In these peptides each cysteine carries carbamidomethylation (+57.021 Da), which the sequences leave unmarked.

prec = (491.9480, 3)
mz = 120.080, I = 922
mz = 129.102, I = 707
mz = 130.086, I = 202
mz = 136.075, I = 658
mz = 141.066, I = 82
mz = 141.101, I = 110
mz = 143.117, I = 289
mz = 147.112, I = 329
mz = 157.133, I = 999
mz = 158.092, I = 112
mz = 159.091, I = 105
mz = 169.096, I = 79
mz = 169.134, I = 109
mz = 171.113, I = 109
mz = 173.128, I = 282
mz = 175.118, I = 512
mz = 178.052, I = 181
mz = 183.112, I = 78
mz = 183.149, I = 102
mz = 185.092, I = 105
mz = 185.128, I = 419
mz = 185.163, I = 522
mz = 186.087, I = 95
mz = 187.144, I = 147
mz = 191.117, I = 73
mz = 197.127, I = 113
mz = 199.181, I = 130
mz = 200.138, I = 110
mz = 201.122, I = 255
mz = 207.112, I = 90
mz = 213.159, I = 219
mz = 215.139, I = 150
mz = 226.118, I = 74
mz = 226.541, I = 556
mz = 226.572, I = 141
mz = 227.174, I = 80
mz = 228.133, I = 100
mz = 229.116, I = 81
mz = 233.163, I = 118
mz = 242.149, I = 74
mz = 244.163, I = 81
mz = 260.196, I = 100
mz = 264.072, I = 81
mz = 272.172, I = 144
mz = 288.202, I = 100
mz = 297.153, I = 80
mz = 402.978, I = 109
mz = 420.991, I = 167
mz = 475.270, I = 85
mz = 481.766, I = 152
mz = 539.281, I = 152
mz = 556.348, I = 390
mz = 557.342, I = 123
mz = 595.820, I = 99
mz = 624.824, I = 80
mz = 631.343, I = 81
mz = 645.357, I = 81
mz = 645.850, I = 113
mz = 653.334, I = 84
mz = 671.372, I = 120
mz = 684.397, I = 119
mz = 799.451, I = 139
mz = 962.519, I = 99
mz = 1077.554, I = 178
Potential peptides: {"ALVIDYKDPQALK": "99%"}
Mods: none
Formula: C68H112N16O20
Share of listed intensity explained: 38%
Precursor neutral mass: 1472.822 Da
Ions assigned:
m/z 129.102: y1-H2O
m/z 130.086: y1-NH3
m/z 136.075: Imm-Y
m/z 147.112: y1
m/z 157.133: a2
m/z 185.128: b2
m/z 260.196: y2
m/z 297.153: int PQA
m/z 481.766: y8++
m/z 539.281: y9++
m/z 556.348: y5
m/z 595.820: y10++
m/z 645.357: y11++
m/z 671.372: y6
m/z 962.519: y8
m/z 1077.554: y9

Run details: Recorded for this sample: material: tomb wall material. Peptides were generated by digestion with trypsin. Measured on Orbitrap Exploris 480.